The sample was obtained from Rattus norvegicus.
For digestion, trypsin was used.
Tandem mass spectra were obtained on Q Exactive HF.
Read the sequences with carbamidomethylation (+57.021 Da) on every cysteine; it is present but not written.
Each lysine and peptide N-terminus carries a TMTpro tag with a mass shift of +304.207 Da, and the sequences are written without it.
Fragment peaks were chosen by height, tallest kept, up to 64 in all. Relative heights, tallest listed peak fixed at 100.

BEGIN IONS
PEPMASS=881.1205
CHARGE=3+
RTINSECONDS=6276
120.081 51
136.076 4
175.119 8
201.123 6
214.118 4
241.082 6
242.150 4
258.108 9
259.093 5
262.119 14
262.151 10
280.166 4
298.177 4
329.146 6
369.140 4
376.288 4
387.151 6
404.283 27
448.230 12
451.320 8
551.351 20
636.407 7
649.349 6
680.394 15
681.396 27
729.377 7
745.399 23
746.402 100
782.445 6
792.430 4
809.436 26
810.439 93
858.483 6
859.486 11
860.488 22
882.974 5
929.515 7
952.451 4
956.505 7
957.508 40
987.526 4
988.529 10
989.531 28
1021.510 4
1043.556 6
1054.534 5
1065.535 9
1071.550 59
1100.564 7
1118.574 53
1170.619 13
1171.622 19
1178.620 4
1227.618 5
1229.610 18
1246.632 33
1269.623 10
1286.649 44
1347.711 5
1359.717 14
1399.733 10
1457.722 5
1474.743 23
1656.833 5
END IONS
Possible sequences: {"VFEEFNVDLQEELPSLWSR": "99%"}
Molecular formula: C115[13C]7H182N26[15N]2O37; Error: +0.0 ppm; Order not shown by the fragments: N6-E11, P14-L16
Fragment matches: Imm-F (120.081); b1 (404.283); b4 (809.436); y6 (745.399); b2 (551.351); b3 (680.394); y3 (448.230); y2 (262.151); y1 (175.119); b5 (956.505); int QEE (387.151); int NVD (329.146); y7 (858.483); a1 (376.288); int QEE-H2O (369.140); int LPS (298.177); y8 (987.526); int LPS-H2O (280.166)